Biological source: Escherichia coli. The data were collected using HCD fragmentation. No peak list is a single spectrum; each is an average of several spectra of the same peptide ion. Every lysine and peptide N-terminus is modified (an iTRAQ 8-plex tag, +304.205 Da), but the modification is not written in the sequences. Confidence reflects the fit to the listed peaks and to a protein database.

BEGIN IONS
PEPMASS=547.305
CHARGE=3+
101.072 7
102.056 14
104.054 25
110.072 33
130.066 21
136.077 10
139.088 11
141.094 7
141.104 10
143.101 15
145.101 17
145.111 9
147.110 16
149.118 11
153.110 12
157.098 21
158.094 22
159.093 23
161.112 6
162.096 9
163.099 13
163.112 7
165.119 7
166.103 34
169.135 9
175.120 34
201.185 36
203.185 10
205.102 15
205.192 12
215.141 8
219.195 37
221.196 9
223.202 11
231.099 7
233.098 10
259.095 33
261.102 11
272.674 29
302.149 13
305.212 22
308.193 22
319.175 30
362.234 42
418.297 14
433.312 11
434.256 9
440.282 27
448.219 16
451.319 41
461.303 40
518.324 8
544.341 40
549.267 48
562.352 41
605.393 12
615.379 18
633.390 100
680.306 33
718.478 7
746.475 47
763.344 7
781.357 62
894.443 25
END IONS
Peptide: GVTAIITMTESGR - firm, 99%
Mods: only the fixed ones | Elemental formula: C62[13C]7H122N19[15N]O23S | Monoisotopic mass: 1638.8918 Da | Cleavages seen: 11 of 12 | Protein: Pyruvate kinase II (pykA, P21599) | Stretches of unproven order: S11-G12
Assignments: 102.056 E immonium | 104.054 M immonium | 158.094 y1-17 | 175.120 y1 | 205.102 int(TM-28) | 215.141 int(IT) | 231.099 int(TE) | 233.098 int(TM) | 302.149 y3-17 | 305.212 cleaved tag | 319.175 y3 | 362.234 b1 | 433.312 a2 | 448.219 y4 | 461.303 b2 | 544.341 b3-18 | 549.267 y5 | 562.352 b3 | 605.393 a4 | 615.379 b4-18 | 633.390 b4 | 680.306 y6 | 718.478 a5 | 746.475 b5 | 763.344 y7-18 | 781.357 y7 | 894.443 y8